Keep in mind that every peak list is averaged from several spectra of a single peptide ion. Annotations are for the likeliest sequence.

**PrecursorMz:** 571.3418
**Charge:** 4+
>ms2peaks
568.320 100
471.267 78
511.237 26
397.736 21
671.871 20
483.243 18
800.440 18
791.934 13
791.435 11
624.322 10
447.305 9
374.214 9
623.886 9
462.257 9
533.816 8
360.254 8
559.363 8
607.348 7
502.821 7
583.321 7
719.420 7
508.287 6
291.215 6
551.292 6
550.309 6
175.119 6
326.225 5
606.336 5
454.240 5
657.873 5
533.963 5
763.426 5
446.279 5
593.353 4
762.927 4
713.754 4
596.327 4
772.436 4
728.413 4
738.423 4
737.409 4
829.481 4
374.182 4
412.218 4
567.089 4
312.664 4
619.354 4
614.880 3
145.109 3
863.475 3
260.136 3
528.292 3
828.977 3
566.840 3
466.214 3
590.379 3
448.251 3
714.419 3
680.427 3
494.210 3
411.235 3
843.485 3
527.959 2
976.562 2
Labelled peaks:
mz,ion
145.109,whole tag
291.215,y1+
397.736,b4++
446.279,y6++
447.305,y3+
462.257,b5++
502.821,y7++
559.363,y8++
566.840,prec-H2O++++
567.089,prec-NH3++++
583.321,b7++
614.880,y9-H2O++
619.354,y5+
623.886,y9++
680.427,y10++
843.485,y13-NH3++
Proposed sequence: [iTRAQ4plex]-K[iTRAQ4plex]YVDELEILK[iTRAQ4plex]GDGVK[iTRAQ4plex], probability 0.99
Modified residues: an iTRAQ 4-plex tag on the N-terminus, an iTRAQ 4-plex tag on K1, an iTRAQ 4-plex tag on K10 and an iTRAQ 4-plex tag on K15
Chemical formula: C93[13C]12H176N22[15N]4O29
Calculated monoisotopic mass: 2281.3381 Da
Bond coverage: 9 of 14

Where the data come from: Organism(s): Plasmodium falciparum. The experiment used HCD for fragmentation.